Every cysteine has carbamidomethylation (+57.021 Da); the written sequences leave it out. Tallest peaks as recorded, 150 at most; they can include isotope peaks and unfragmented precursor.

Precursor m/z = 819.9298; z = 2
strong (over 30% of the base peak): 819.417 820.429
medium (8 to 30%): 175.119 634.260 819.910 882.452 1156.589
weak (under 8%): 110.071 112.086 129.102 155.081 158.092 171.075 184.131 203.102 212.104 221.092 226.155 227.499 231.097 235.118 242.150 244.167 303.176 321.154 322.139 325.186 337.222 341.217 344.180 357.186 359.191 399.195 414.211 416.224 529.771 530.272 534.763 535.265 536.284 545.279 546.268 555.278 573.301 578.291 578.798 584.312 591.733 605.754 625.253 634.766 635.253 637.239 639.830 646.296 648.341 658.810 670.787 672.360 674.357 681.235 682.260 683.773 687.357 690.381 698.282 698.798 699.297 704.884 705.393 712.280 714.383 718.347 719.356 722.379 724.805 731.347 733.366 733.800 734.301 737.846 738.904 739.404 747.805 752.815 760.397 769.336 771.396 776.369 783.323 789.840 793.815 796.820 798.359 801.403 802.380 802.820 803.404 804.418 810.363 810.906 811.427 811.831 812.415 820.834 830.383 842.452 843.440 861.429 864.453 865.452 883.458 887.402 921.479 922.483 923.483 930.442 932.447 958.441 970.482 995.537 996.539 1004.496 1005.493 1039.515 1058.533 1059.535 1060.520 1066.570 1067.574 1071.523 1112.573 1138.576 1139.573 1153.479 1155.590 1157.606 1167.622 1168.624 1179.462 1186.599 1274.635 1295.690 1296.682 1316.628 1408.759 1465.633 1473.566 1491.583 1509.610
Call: TELQTALAHTQQAAR (very high)
Modified residues: none; Theoretical neutral mass: 1637.8485 Da; Precursor mass error: -2.1 ppm; Share of listed intensity explained: 17%; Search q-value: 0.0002; From protein: Golgin A2 (GOLGA2, A0A3Q1LTM9); Observed mass: 1637.845 Da
Fragment matches:
mz,ion
110.071,Imm-H
112.086,Imm-R-NH3
158.092,y1-NH3
175.119,y1
203.102,a2
231.097,b2
344.180,b3
399.195,int(QQAA)
555.278,b5-H2O
573.301,y5
584.312,y11 2+
639.830,y12-NH3 2+
648.341,y12 2+
674.357,y6
704.884,y13 2+
760.397,y14-H2O 2+
864.453,y8-H2O
865.452,y8-H2O isotope
882.452,y8
883.458,y8 isotope
995.537,y9
996.539,y9 isotope
1167.622,y11
1168.624,y11 isotope
1295.690,y12
1296.682,y12 isotope
1408.759,y13

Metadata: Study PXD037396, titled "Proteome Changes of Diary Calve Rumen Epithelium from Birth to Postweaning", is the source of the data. The sample was sourced from Bos taurus. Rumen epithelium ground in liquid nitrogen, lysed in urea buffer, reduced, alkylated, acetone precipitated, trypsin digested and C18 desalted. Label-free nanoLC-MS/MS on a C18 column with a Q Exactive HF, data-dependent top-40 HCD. Experimental condition: strain: Holstein; material: rumen epithelium. Proteolytic enzyme: trypsin. Spectra were acquired by HCD fragmentation; the instrument was Q Exactive HF.